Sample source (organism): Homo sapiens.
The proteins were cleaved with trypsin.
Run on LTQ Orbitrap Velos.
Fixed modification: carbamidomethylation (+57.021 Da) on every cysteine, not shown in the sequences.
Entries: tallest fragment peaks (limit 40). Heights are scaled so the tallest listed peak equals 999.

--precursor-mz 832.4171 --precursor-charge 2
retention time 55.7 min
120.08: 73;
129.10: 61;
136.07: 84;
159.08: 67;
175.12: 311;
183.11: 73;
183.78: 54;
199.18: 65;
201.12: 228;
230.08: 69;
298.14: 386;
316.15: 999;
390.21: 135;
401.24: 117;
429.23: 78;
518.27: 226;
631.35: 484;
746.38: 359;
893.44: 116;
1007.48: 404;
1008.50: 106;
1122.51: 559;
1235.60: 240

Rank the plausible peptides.
LSDLIDNFDIQSQR (confidence 0.99)

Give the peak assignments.
120.08  F immonium
175.12  y1
183.11  b2-H2O
201.12  b2
230.08  int(DN)
298.14  b3-H2O
316.15  b3
390.21  y3
401.24  a4
429.23  b4
518.27  y4
631.35  y5
746.38  y6
893.44  y7
1007.48  y8
1122.51  y9
1235.60  y10

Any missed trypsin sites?
No missed sites.

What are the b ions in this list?
b2, b3 and b4.